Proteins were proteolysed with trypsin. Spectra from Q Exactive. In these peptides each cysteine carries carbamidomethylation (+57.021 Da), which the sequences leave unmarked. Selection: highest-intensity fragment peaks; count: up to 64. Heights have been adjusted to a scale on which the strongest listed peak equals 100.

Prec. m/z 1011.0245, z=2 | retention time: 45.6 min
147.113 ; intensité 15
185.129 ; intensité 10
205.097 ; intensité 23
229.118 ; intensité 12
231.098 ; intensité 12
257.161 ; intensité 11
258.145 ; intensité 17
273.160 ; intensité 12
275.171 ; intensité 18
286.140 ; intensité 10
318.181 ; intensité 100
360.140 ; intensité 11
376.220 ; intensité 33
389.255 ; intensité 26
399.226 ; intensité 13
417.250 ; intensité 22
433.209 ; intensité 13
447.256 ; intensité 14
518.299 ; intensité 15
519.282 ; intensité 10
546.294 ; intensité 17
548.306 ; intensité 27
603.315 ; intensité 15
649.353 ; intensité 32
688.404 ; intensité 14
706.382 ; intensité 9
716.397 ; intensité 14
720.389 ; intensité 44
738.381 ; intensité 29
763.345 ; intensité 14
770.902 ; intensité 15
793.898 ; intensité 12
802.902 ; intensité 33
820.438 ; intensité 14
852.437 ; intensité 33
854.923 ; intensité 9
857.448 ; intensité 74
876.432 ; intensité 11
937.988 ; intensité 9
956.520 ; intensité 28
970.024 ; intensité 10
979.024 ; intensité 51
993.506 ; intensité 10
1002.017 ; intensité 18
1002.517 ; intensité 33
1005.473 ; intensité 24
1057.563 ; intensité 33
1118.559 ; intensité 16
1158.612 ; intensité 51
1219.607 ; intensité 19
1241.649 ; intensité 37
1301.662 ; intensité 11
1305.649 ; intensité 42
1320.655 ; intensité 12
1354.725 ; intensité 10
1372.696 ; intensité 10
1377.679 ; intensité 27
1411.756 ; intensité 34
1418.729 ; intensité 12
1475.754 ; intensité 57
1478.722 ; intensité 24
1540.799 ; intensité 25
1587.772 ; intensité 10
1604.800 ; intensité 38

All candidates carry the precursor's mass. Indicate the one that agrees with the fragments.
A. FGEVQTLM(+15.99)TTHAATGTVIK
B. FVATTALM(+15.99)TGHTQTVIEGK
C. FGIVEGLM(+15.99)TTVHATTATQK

Option C, FGIVEGLM(+15.99)TTVHATTATQK. Totals of matched b and y ions: 4 for A, 4 for B and 26 for C.

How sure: 0.99
Assigned peaks:
y1	147.113
y2	275.171
y3	376.220
y4	447.256
y5	548.306
y6	649.353
y7	720.389
y8	857.448
y9	956.520
y10	1057.563
y11	1158.612
y12	1305.649
y13	1418.729
y14	1475.754
y14^2	738.381
y15	1604.800
y15^2	802.902
y16^2	852.437
b2	205.097
b3	318.181
b4	417.250
b5	546.294
b6	603.315
b7	716.397
b12	1301.662
b13	1372.696
y2-H2O	257.161
y2-NH3	258.145
y12-CH4SO	1241.649
y13-CH4SO	1354.725
y14-CH4SO	1411.756
y14-CH4SO^2	706.382
y15-CH4SO	1540.799
y15-NH3	1587.772
y15-CH4SO^2	770.902
y15-H2O^2	793.898
y16-CH4SO^2	820.438
a4	389.255
a5	518.299
a7	688.404
precursor-CH4SO^2	979.024
precursor-H2O^2	1002.017
precursor-NH3^2	1002.517
int VE	229.118
int VEG	286.140
int GIVE	399.226